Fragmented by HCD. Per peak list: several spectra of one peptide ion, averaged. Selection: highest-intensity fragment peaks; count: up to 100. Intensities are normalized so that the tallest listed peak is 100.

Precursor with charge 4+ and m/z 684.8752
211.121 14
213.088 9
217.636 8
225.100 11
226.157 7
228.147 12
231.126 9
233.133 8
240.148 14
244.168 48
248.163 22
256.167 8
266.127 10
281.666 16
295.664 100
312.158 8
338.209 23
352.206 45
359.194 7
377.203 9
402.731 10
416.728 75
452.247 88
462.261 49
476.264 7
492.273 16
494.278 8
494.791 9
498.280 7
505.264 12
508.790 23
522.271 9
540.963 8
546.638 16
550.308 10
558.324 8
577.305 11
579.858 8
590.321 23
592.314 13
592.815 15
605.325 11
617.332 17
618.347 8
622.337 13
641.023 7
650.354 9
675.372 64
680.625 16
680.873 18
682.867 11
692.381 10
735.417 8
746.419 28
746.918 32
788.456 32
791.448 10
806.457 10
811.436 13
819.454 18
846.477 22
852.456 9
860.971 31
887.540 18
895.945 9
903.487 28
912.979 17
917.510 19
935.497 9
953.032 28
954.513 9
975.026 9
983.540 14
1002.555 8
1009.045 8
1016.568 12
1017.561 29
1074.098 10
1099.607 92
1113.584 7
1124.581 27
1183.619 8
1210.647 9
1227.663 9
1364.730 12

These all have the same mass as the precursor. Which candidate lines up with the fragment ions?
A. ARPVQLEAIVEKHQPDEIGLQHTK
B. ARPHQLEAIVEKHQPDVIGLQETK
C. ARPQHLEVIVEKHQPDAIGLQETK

Choice B, ARPHQLEAIVEKHQPDVIGLQETK. b and y ions that find a matching peak: 2 for A, 36 for B and 17 for C.

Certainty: high, 99%
Fragment assignments: b2-NH3 (211.121); PD internal (213.088); b2 (228.147); y2 (248.163); HQ internal (266.127); b5^2 (295.664); PDV internal (312.158); b6^2 (352.206); y3-H2O (359.194); y3 (377.203); b7^2 (416.728); b8^2 (452.247); b4 (462.261); PHQL internal (476.264); VEKH internal (494.278); y13^3 (498.280); y4 (505.264); b9^2 (508.790); b14^3 (546.638); y10^2 (550.308); b10^2 (558.324); b5 (590.321); b16^3 (617.332); y5 (618.347); b17^3 (650.354); y6 (675.372); parent-NH3^4 (680.625); parent-NH3^4 M+1 (680.873); y12^2 (682.867); b13-H2O^2 (746.419); y13^2 (746.918); y7 (788.456); y14^2 (811.436); b14^2 (819.454); y15-NH3^2 (852.456); y15^2 (860.971); b8 (903.487); y16^2 (917.510); y17^2 (953.032); b17^2 (975.026); y9 (1002.555); y18-NH3^2 (1009.045); b9 (1016.568); y18^2 (1017.561); y19^2 (1074.098); y10 (1099.607); y11-NH3 (1210.647); y11 (1227.663); y12 (1364.730)